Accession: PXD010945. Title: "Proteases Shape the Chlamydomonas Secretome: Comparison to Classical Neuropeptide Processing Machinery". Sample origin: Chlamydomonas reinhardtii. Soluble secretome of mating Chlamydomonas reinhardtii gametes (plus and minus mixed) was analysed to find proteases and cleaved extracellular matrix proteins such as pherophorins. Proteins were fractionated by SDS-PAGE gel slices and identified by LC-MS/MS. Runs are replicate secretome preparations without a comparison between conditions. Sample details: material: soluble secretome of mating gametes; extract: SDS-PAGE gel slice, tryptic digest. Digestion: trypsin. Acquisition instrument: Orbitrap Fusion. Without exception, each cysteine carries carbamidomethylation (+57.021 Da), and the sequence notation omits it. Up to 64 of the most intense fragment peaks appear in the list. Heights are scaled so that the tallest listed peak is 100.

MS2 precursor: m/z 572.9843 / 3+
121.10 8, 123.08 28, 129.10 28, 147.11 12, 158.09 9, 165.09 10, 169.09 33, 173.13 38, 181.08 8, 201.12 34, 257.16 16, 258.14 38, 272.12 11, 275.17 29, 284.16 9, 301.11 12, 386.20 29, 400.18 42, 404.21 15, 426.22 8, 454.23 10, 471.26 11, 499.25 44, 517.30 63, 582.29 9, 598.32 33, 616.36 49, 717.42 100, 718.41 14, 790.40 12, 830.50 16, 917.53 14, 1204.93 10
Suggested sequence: VGDQVVTTSITVLEQK
P(correct): 0.99
Formula: C74H129N19O27
Theoretical neutral mass: 1715.9305 Da
Backbone bonds with an ion: 12 of 15
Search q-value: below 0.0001
Taxon: Chlamydomonas reinhardtii
Neutral mass: 1715.931 Da
Residues the ladder does not order: V1-D3
Assigned peaks:
129.10  a2
147.11  y1
173.13  int(VT-CO)
201.12  int(VT)
257.16  y2-H2O
258.14  y2-NH3
272.12  b3
275.17  y2
301.11  int(GDQ)
386.20  y3-H2O
400.18  b4
404.21  y3
471.26  a5
499.25  b5
517.30  y4
598.32  b6
616.36  y5
717.42  y6
830.50  y7
917.53  y8